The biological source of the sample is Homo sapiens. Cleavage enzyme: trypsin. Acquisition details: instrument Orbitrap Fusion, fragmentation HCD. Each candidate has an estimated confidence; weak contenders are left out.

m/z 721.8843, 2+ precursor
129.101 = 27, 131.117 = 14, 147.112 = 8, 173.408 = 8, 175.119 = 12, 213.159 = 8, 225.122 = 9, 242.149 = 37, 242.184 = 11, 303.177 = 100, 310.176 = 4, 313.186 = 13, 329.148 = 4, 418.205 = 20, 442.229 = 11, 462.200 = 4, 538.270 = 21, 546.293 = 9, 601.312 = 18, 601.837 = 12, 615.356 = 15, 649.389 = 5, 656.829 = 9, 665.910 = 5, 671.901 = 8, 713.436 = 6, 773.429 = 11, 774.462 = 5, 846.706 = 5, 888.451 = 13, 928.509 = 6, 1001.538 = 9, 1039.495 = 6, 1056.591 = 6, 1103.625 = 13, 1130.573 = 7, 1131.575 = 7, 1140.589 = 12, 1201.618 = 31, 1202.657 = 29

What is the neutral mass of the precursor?
The m/z less the proton mass (1.00728), all multiplied by 2, is 1441.754 Da.

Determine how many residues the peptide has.
It contains 12 residues.

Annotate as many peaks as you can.
175.119  y1
225.122  b2-NH3
242.149  b2
242.184  internal-IK
303.177  y2
313.186  b3
329.148  internal-QAE
418.205  y3
442.229  b4
546.293  y4
601.312  y10++
656.829  y11-NH3++
773.429  y6
888.451  y7
1001.538  y8
1130.573  y9
1131.575  y9 13C
1140.589  b10
1201.618  y10

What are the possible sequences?
LQAEIDNIKN(+0.98)QR
Match probability: 99%

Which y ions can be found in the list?
y1, y2, y3, y4, y6, y7, y8, y9 and y10.

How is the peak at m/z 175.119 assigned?
The peak at m/z 175.119 belongs to y1, i.e. the last residue (R), charge 1+.

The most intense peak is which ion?
The peak at m/z 303.177 belongs to y2, i.e. the last 2 residues (QR), charge 1+.